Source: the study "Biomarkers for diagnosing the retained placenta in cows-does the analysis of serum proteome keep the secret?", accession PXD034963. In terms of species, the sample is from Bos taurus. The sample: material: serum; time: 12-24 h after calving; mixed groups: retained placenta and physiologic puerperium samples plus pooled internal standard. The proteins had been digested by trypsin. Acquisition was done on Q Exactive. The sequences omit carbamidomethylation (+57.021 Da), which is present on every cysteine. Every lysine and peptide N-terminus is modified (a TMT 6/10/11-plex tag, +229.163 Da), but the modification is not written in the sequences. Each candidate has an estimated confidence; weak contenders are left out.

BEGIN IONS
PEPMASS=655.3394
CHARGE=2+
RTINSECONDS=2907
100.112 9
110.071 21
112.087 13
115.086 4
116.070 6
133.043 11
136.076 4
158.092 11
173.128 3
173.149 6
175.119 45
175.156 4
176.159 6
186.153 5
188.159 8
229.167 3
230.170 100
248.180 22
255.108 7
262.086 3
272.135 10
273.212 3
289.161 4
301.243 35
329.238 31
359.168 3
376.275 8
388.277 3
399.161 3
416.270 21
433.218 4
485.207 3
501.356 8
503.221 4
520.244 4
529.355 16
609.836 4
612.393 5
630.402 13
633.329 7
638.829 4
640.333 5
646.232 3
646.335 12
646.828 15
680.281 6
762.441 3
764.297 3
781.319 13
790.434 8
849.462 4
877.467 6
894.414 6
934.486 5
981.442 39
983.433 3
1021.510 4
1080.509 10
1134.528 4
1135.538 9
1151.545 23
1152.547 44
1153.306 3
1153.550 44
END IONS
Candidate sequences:
1) VSITCSGRSN - 0.70
2) VSITCSGSRN - 0.30
These differ by one swap of neighbours.
Fragment annotation, assuming the first:
m/z 112.087: R-NH3 immonium
m/z 133.043: C(cam) immonium
m/z 230.170: cleaved tag
m/z 301.243: a1
m/z 329.238: b1
m/z 359.168: y3-NH3
m/z 388.277: a2
m/z 416.270: b2
m/z 433.218: y4
m/z 501.356: a3
m/z 503.221: y5-NH3
m/z 520.244: y5
m/z 529.355: b3
m/z 612.393: b4-H2O
m/z 630.402: b4
m/z 646.335: precursor-H2O^2
m/z 646.828: precursor-NH3^2
m/z 680.281: y6
m/z 762.441: a5
m/z 764.297: y7-NH3
m/z 781.319: y7
m/z 790.434: b5
m/z 877.467: b6
m/z 894.414: y8
m/z 934.486: b7
m/z 981.442: y9